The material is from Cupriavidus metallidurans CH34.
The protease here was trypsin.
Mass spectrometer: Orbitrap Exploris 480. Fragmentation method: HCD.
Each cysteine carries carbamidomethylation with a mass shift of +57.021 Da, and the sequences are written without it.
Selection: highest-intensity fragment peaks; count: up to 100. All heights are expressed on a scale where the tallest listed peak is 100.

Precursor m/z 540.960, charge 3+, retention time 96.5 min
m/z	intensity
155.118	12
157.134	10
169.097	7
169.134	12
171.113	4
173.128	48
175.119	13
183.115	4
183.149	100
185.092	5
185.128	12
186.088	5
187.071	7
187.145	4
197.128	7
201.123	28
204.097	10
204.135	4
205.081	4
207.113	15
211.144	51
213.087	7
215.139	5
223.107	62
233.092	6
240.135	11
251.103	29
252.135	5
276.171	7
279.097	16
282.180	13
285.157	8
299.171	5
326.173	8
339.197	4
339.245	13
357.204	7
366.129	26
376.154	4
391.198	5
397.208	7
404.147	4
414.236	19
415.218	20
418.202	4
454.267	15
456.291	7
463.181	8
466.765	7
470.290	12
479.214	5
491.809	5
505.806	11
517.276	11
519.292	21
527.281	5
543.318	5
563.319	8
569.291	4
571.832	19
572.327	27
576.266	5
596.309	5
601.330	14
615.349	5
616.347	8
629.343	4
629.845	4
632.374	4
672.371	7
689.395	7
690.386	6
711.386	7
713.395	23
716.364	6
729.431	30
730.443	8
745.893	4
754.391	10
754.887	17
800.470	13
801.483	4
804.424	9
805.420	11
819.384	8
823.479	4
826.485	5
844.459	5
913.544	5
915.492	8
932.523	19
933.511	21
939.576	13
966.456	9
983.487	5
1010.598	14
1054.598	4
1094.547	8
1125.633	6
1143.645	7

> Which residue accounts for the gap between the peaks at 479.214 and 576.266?
The separation is 97.052, consistent with proline (P) at residue mass 97.053.

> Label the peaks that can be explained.
204.10 -> y2 +AN | 414.24 -> y4 +PI | 689.40 -> y6 +FK | 804.42 -> y7 +D | 932.52 -> y8 +K | 466.77 -> y8^2 | 571.83 -> y10^2 +PI | 629.34 -> y11^2 +D | 754.39 -> y13^2 +SY | 201.12 -> b2 +LS | 479.21 -> b4 +YD | 576.27 -> b5 +P | 186.09 -> y2-H2O | 187.07 -> y2-NH3 | 299.17 -> y3-H2O | 397.21 -> y4-NH3 | 672.37 -> y6-NH3 | 915.49 -> y8-NH3 | 1125.63 -> y10-NH3 | 563.32 -> y10-NH3^2 | 183.12 -> b2-H2O | 173.13 -> a2 | 282.18 -> int PIA | 326.17 -> int DPI | 366.13 -> int SYD | 391.20 -> int KDF | 454.27 -> int DPIK | 463.18 -> int SYDP | 519.29 -> int KDFK | 601.33 -> int PIKDF | 729.43 -> int PIKDFK | 629.85 -> y11^2 M+1 | 754.89 -> y13^2 M+1

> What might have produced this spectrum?
1. LSYDPIKDFKPIAN	almost certain

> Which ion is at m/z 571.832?
m/z 571.832 is assigned as y10^2, that is, the last 10 residues (PIKDFKPIAN), charge 2+.

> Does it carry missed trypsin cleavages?
Missed cleavages: 1; C-terminal to K7.